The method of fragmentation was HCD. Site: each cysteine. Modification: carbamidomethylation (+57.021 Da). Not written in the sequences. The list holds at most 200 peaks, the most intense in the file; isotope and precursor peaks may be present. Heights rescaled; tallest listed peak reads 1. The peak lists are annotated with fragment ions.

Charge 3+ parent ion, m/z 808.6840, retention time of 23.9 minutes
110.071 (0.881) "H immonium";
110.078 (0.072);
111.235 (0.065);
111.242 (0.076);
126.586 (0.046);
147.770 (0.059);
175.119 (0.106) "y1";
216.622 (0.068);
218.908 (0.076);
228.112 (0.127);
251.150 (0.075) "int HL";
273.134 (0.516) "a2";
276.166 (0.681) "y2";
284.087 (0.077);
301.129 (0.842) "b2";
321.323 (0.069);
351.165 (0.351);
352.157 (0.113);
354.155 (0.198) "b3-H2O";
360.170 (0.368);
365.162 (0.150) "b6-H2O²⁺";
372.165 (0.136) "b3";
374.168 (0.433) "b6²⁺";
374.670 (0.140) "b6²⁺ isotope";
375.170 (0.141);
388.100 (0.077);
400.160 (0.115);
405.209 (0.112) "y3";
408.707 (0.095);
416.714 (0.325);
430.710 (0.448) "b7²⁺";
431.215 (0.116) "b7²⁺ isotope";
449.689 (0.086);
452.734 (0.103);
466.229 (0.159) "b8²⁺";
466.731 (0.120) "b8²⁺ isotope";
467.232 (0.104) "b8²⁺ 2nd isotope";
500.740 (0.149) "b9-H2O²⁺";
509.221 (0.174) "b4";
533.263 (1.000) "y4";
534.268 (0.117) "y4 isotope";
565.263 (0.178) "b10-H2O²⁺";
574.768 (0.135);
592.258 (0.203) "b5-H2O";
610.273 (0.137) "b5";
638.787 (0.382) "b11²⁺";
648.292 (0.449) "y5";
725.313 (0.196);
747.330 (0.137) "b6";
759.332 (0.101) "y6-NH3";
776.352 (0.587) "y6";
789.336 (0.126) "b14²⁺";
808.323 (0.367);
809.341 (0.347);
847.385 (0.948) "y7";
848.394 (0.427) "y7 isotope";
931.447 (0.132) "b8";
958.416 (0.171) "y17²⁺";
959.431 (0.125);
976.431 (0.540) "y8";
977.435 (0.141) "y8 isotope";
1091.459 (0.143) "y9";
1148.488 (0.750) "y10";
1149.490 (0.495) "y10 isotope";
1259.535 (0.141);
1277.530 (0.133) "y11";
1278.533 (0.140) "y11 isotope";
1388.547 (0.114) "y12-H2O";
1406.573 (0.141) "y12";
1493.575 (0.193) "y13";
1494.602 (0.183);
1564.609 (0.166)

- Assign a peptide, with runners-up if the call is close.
  1) HYAHTHLASEEGDEAQDQETR 99%

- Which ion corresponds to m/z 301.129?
  The signal at m/z 301.129 is annotated b2: the first 2 residues (HY), charge 1+.